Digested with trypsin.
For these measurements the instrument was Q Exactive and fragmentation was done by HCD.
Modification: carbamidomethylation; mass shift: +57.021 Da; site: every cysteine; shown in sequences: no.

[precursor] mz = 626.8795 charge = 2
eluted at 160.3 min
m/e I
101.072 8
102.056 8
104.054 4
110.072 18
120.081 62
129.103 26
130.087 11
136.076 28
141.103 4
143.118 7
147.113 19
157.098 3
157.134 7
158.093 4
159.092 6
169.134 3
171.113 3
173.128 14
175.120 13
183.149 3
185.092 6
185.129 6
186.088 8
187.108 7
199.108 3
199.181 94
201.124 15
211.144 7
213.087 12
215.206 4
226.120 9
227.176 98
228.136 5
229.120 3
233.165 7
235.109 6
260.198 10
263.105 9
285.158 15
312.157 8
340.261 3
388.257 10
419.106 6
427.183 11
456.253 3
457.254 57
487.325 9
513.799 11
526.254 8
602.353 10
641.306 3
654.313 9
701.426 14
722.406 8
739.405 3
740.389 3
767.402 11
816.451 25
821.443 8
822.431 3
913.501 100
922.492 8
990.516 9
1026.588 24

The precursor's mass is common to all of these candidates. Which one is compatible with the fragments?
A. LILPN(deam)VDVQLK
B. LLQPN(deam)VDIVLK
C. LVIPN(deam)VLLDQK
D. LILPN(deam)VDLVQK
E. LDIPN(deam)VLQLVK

Final answer: A, LILPN(deam)VDVQLK. Matching b and y ions: 13 for A, 5 for B, 1 for C, 11 for D and 3 for E.

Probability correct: 0.99
Marked peaks: immonium Q (101.072), y1-H2O (129.103), y1-NH3 (130.087), y1 (147.113), internal LP-CO (183.149), internal PN(deam)-CO (185.092), a2 (199.181), internal LP (211.144), internal PN(deam) (213.087), b2 (227.176), internal VQ (228.136), y2 (260.198), internal PN(deam)V (312.157), b3 (340.261), y3 (388.257), internal PN(deam)VD (427.183), y8++ (457.254), y4 (487.325), y9++ (513.799), internal PN(deam)VDV (526.254), y5 (602.353), internal PN(deam)VDVQ (654.313), y6 (701.426), y7 (816.451), y8 (913.501), y9 (1026.588)